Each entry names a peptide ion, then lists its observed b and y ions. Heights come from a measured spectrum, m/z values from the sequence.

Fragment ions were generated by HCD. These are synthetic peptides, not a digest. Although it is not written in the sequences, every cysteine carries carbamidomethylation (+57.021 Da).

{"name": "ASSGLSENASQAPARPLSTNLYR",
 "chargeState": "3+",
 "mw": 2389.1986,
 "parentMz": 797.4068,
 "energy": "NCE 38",
 "mz": [159.076,175.119,303.130,338.182,416.214,451.266,560.317,565.309,644.362,666.357,679.881,743.910,753.389,787.426,819.416,822.944,862.932,866.473,879.966,944.487,963.526,970.477,988.003,1044.545,1073.056,1116.572],
 "abundance": [20.0,52.8,10.2,5.7,6.4,3.0,2.5,4.5,30.7,5.5,22.5,15.1,7.4,49.0,2.1,40.6,3.0,2.7,58.8,40.1,37.5,4.6,100.0,12.0,12.5,10.0],
 "label": ["b2","y1","b4","y2","b5","y3","y9++","y4","y11++","y5","y12++","y13++","y6","y14++","b17++","y15++","b18++","y7","y16++","y17++","y8","b20++","y18++","y19++","y20++","y21++"]}

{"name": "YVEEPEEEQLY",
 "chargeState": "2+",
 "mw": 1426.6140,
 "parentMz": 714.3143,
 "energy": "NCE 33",
 "mz": [182.081,263.139,295.165,392.182,521.224,747.320,876.362,907.404,1005.405,1133.463],
 "abundance": [100.0,36.2,31.0,28.7,35.7,20.3,43.5,16.2,23.7,19.6],
 "label": ["y1","b2","y2","b3","b4","b6","b7","y7","b8","b9"]}

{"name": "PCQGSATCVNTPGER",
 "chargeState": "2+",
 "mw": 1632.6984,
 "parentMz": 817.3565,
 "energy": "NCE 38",
 "mz": [175.119,258.091,304.162,386.149,458.236,559.283,673.326,772.395,932.425,1033.473,1104.510,1191.542,1248.564,1376.622,1536.653],
 "abundance": [47.1,100.0,39.0,24.0,75.9,21.3,31.2,27.9,38.6,44.5,41.2,32.1,97.8,35.7,16.3],
 "label": ["y1","b2","y2","b3","y4","y5","y6","y7","y8","y9","y10","y11","y12","y13","y14"]}

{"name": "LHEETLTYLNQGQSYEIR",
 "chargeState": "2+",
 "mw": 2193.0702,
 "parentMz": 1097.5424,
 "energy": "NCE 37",
 "mz": [175.119,251.150,288.203,380.193,509.235,667.341,852.421,980.480,1094.522,1207.607,1370.670,1471.718,1685.849],
 "abundance": [25.7,100.0,31.3,41.9,9.9,12.3,9.1,9.4,29.1,21.3,26.7,27.5,13.2],
 "label": ["y1","b2","y2","b3","b4","y5","y7","y8","y9","y10","y11","y12","y14"]}

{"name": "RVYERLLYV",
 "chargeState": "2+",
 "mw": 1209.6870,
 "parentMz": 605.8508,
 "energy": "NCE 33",
 "mz": [118.086,256.177,281.150,352.696,409.238,419.240,465.780,547.311,663.419,792.461,955.525,1054.593],
 "abundance": [15.4,5.7,87.1,86.3,17.9,13.8,50.3,57.0,37.2,14.1,100.0,86.6],
 "label": ["y1","b2","y2","b5++","b6++","b3","b7++","b8++","y5","y6","y7","y8"]}

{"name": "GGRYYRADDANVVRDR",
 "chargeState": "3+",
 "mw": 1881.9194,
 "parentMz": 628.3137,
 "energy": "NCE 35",
 "mz": [115.050,175.119,271.151,290.146,299.143,322.696,377.193,379.717,412.712,415.236,470.225,472.749,527.739,545.315,563.257,565.781,597.278,620.279,644.384,669.813,719.347,753.379,797.398,806.895,824.416,829.464,854.911,939.443,944.491,1054.470,1437.687],
 "abundance": [2.2,100.0,9.1,5.2,1.0,0.7,8.9,0.9,1.5,24.4,67.5,14.4,78.2,0.9,3.4,2.1,5.8,11.6,1.1,5.4,4.5,1.9,6.0,2.1,1.0,7.2,21.8,5.7,3.6,2.4,0.7],
 "label": ["b2","y1","b3","y2","b5++","y5++","b6++","y6++","b7++","y7++","b8++","y8++","b9++","y4","b10++","y10++","b5","b11++","y5","b12++","b13++","b6","b14++","y13++","b7","y7","b15++","b8","y8","b9","b13"]}

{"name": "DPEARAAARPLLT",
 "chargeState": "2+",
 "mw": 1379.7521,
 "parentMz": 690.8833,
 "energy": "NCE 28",
 "mz": [120.066,213.087,233.150,342.130,413.167,443.286,469.744,484.804,520.322,569.268,574.812,584.844,599.388,631.354,633.370,670.425,741.462,812.499],
 "abundance": [0.1,0.1,0.2,0.2,0.1,0.5,0.8,0.2,7.1,0.2,0.2,0.6,0.1,1.5,100.0,0.1,0.2,0.6],
 "label": ["y1","b2","y2","b3","b4","y4","b9++","y9++","y10++","b5","b11++","y11++","y5","b12++","y12++","y6","y7","y8"]}

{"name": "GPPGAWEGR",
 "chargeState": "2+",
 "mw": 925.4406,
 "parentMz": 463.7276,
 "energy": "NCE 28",
 "mz": [155.081,175.119,232.140,252.134,309.156,361.183,380.193,386.690,435.217,547.262,566.272,618.299,675.321,695.315,772.374],
 "abundance": [26.9,0.6,2.9,2.1,1.1,1.2,2.3,9.6,8.6,5.2,0.4,3.4,14.1,0.1,100.0],
 "label": ["b2","y1","y2","b3","b4","y3","b5","y7++","y8++","y4","b6","y5","y6","b7","y7"]}

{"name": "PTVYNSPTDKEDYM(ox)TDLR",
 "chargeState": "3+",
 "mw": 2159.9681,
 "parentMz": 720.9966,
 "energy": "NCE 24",
 "mz": [175.119,199.108,288.203,298.176,403.230,407.692,461.239,465.205,504.278,529.727,575.282,593.774,616.793,651.313,662.314,674.307,701.811,750.338,755.838,793.854,814.376,829.356,850.875,860.415,879.880,929.403,932.407,937.393,975.442,981.941,1032.465,1058.446,1103.537,1186.541,1347.606,1499.668],
 "abundance": [6.1,48.6,100.0,27.5,2.0,4.4,12.0,1.3,8.7,1.7,8.5,12.8,9.8,13.4,10.7,19.3,2.3,46.5,2.9,34.9,13.5,3.5,46.1,2.3,1.3,11.4,88.8,47.1,7.9,80.6,48.2,9.5,2.0,2.7,2.1,1.3],
 "label": ["y1","b2","y2","b3","y3","y6++","b4","y7++","y4","y8++","b5","y9++","b11++","y5","b6","b12++","y11++","y12++","b13++","y13++","y6","b14++","y14++","b8","b15++","y7","y15++","b16++","b9","y16++","y17++","y8","b10","y9","b12","y12"]}

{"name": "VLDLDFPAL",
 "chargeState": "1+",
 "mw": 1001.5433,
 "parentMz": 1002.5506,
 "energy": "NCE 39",
 "mz": [132.102,203.139,213.160,300.192,328.187,441.271,447.260,556.298,562.287,675.371,703.366],
 "abundance": [3.2,17.0,50.9,84.4,100.0,3.8,14.5,6.4,1.4,0.3,0.3],
 "label": ["y1","y2","b2","y3","b3","b4","y4","b5","y5","y6","b6"]}

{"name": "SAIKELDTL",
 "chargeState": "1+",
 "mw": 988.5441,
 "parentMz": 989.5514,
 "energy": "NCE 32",
 "mz": [159.076,272.160,400.255,529.298,642.382,718.398,757.409,831.482,858.457],
 "abundance": [5.4,26.0,24.2,100.0,47.8,41.9,45.6,9.9,18.5],
 "label": ["b2","b3","b4","b5","b6","y6","b7","y7","b8"]}

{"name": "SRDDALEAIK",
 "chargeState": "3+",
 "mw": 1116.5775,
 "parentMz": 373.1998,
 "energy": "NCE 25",
 "mz": [147.113,237.601,244.140,260.197,273.119,287.184,331.234,359.167,460.277,474.194,545.231,573.361,644.398,658.315],
 "abundance": [32.7,3.4,1.0,18.5,3.3,5.2,23.8,2.2,56.2,54.3,100.0,13.7,1.1,16.2],
 "label": ["y1","b4++","b2","y2","b5++","y5++","y3","b3","y4","b4","b5","y5","y6","b6"]}

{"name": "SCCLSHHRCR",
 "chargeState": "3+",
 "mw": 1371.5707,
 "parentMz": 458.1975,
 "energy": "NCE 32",
 "mz": [175.119,248.070,335.150,383.188,426.704,483.246,563.261,643.277],
 "abundance": [11.4,9.8,6.9,11.6,17.3,27.7,100.0,20.3],
 "label": ["y1","b2","y2","y5++","y6++","y7++","y8++","y9++"]}